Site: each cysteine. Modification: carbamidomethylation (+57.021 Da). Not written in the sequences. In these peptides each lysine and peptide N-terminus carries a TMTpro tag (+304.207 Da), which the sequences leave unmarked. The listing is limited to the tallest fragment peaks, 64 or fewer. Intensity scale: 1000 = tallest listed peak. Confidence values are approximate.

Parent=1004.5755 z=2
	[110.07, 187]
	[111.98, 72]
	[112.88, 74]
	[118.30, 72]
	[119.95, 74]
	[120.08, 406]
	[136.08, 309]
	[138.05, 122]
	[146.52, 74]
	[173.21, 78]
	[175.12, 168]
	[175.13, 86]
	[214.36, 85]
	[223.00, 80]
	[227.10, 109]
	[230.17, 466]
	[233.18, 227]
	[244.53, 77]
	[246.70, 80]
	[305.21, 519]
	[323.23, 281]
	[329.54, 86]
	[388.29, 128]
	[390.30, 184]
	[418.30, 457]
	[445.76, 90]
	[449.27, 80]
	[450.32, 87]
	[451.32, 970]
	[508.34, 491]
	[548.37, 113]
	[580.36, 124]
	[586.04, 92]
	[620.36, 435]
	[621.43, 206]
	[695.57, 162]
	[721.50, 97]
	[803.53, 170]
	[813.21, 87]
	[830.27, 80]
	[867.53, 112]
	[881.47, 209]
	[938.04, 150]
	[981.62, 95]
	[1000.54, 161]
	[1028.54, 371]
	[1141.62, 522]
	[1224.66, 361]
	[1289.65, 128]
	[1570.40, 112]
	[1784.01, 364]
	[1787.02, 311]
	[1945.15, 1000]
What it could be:
1. LSDFNFLM[Oxidation]VLGK [uncertain]
2. ISDFNFLM[Oxidation]VLGK [uncertain]
Observed mass: 2007.136 Da
Marked peaks (first sequence):
m/z 451.32: y_1+
m/z 508.34: y_2+
m/z 621.43: y_3+
m/z 867.53: y_5+
m/z 418.30: b_1+
m/z 620.36: b_3+
m/z 881.47: b_5+
m/z 1028.54: b_6+
m/z 1141.62: b_7+
m/z 803.53: y_5-CH4SO+
m/z 1224.66: b_8-CH4SO+
m/z 390.30: a_1+
m/z 1000.54: a_6+
m/z 120.08: immonium F
m/z 305.21: intact tag

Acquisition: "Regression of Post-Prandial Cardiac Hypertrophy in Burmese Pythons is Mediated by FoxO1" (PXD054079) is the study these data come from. The biological material was derived from Python bivittatus. Recorded for this sample: material: heart ventricle tissue; mixed: pooled feeding timepoints (TMT multiplex). Proteins were subjected to digestion with trypsin. Acquisition was done on Q Exactive HF-X. Charge deconvolution was applied to those fragments whose charge was readable.